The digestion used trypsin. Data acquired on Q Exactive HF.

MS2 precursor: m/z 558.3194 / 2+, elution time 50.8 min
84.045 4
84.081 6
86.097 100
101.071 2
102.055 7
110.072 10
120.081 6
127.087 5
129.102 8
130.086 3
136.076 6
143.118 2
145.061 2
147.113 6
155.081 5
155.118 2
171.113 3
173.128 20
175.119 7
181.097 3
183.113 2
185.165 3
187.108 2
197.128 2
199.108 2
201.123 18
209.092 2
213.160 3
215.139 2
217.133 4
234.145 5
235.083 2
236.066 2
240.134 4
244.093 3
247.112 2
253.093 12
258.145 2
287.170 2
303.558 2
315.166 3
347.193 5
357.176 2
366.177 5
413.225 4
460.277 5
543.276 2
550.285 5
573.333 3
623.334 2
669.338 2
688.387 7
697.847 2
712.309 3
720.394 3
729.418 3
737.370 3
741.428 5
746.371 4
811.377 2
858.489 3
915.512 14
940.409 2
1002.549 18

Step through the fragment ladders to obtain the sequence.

In neutral form, the 2+ precursor at m/z 558.3194 has a mass of 1114.624 Da.

Beginning at water plus a proton (19.018), read the y ions from the C-terminus:
y1 147.113: +128.095 = K
y3 347.193: +200.080 = tentatively A + E, order unknown
y4 460.277: +113.084 = L/I
y6 688.387: +228.110 = tentatively D + L/I, or E + V, or M + P, order unknown
y8 858.489: +170.102 = tentatively A + V, or G + L/I, order unknown
y9 915.512: +57.023 = G
y10 1002.549: +87.037 = S
The whole peptide (MH+) lies 113.08 above the last y ion, matching L/I

b series, N-terminal end first, starting from the mass of a proton (1.007):
b2 201.123: +200.116 = tentatively L/I + S, or T + V, order unknown
b3 258.145: +57.022 = G
b4 315.166: +57.021 = G

Across the two ladders, b 315.166 to the complement of y 688.387: 113.09 = L/I

Putting the steps together: LSGGL<228.110>L<200.080>K. This is not a full sequence. I and L are not distinguished.

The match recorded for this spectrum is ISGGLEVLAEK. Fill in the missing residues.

228.110 = EV (calculated 228.111)
200.080 = AE (calculated 200.080)
Its calculated mass is 1114.623 Da, and the precursor gives 1114.624.

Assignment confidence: confident
Fragment annotation: 84.045 [imm E-H2O], 84.081 [imm K-NH3], 86.097 [imm L/I], 102.055 [imm E], 129.102 [y1-H2O], 130.086 [y1-NH3], 143.118 [int. GL-CO], 145.061 [int. SG], 147.113 [y1], 171.113 [int. GL], 173.128 [a2], 183.113 [b2-H2O], 185.165 [int. VL-CO], 201.123 [b2], 213.160 [int. VL], 240.134 [b3-H2O], 258.145 [b3], 287.170 [a4], 315.166 [b4], 347.193 [y3], 357.176 [int. GGLE], 460.277 [y4], 688.387 [y6], 858.489 [y8], 915.512 [y9], 1002.549 [y10]